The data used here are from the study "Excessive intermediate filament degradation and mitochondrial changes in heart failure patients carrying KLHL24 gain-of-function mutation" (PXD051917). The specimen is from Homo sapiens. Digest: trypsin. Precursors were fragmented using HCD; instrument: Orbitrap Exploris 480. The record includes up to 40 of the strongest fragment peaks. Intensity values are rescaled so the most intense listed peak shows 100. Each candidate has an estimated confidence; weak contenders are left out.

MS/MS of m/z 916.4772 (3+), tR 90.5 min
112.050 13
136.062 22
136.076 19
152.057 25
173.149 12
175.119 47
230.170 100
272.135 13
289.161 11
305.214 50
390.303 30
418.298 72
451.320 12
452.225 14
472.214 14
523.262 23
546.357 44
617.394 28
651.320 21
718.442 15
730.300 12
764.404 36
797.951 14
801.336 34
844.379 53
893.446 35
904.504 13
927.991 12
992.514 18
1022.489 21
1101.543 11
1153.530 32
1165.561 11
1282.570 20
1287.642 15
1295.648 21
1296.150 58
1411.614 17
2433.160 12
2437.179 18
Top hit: (tmtpro)-LQATGEK(tmtpro)EEMEELQAYNR
Certainty: 99%
Formula: C105[13C]14H193N27[15N]4O40S; Calculated mass: 2746.4093 Da; Explained intensity: 60%; Cleavages seen: 16 of 17; Observed mass: 2746.410 Da
Peak identities:
112.050 13 unassigned
136.062 22 unassigned
136.076 19 imm. Y
152.057 25 unassigned
173.149 12 unassigned
175.119 47 y1
230.170 100 unassigned
272.135 13 y2-NH3
289.161 11 y2
305.214 50 cleaved tag
390.303 30 a1
418.298 72 b1
451.320 12 unassigned
452.225 14 y3
472.214 14 unassigned
523.262 23 y4
546.357 44 b2
617.394 28 b3
651.320 21 y5
718.442 15 b4
730.300 12 unassigned
764.404 36 y6
797.951 14 b9++
801.336 34 unassigned
844.379 53 unassigned
893.446 35 y7
904.504 13 b6
927.991 12 b11++
992.514 18 b12++
1022.489 21 y8
1101.543 11 y16++
1153.530 32 y9
1165.561 11 y17++
1282.570 20 y10
1287.642 15 unassigned
1295.648 21 unassigned
1296.150 58 unassigned
1411.614 17 y11
2433.160 12 unassigned
2437.179 18 unassigned